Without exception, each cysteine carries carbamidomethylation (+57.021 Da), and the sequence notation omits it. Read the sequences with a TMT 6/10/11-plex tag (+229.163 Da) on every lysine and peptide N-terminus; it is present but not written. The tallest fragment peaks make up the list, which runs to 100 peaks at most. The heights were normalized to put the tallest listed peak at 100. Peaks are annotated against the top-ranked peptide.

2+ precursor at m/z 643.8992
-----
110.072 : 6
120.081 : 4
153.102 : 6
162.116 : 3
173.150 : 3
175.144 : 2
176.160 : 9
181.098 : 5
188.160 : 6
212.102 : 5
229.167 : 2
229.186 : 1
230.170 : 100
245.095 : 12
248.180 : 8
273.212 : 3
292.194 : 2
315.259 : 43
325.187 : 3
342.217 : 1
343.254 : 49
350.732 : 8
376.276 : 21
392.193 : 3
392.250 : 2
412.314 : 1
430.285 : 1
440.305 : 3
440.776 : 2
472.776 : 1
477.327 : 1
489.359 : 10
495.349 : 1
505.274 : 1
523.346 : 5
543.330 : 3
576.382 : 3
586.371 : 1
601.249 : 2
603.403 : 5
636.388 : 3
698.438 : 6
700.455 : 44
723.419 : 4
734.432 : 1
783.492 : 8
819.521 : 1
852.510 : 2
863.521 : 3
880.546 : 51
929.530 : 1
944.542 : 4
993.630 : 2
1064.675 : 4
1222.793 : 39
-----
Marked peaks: 376.276 y1+ +K, 489.359 y2+ +L, 603.403 y3+ +N, 700.455 y4+ +P, 350.732 y4++, 944.542 y6+ +PM[Oxidation], 472.776 y6++, 343.254 b1+ +L, 440.305 b2+ +P, 586.371 y3-NH3+, 342.217 y4-NH3++, 783.492 y5-CH4SO+, 880.546 y6-CH4SO+, 440.776 y6-CH4SO++, 523.346 b3-CH4SO+, 315.259 a1+, 412.314 a2+, 325.187 int(PNL), 230.170 whole tag
Call: LPM[Oxidation]PNLK, confident
PTMs: oxidation on M3
Molecular formula: C53[13C]8H105N11[15N]2O14S
Theoretical neutral mass: 1285.7834 Da
Error: +0.4 ppm
Explained intensity: 69%
Bond coverage: 6 of 6
Source protein: Methanethiol oxidase (SELENBP1, Q13228)
Protein positions: 63-69
Stretches of unproven order: none

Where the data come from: Species sampled: Homo sapiens. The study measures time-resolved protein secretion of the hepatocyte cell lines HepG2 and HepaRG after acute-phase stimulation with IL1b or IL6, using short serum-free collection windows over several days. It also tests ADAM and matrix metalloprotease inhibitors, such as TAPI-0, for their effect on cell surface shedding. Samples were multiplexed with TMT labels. Experimental condition: material: secretome (cell culture supernatant). Digest: trypsin. The mass spectrometer used for acquisition was Q Exactive.